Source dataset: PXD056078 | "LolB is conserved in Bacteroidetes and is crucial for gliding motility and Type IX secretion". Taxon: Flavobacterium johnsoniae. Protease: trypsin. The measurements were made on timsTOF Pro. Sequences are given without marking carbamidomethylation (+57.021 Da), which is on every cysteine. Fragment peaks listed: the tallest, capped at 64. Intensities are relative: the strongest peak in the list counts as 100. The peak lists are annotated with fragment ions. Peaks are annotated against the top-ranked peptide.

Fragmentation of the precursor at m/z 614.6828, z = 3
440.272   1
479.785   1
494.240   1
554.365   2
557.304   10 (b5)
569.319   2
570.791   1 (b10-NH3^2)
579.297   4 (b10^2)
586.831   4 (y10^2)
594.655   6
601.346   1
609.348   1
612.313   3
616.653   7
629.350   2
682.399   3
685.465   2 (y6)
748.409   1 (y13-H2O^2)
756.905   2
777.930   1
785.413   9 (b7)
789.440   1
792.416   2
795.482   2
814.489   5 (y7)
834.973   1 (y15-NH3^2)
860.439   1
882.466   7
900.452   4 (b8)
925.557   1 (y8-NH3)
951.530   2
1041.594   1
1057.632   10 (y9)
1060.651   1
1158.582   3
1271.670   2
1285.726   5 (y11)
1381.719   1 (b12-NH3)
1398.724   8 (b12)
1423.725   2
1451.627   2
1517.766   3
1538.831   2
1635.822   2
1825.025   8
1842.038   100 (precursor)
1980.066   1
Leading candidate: RATIDLDDKELQIAIK (probable, 90%)
Modified residues: none
Monoisotopic mass: 1841.0258 Da
Bonds covered: 7 of 15
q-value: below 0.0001
Source protein: Outer membrane transport energization protein ExbD (SAMN05444388_11112, A0A1M5T6Z3)
Protein's organism: Flavobacterium johnsoniae
Observed mass: 1841.027 Da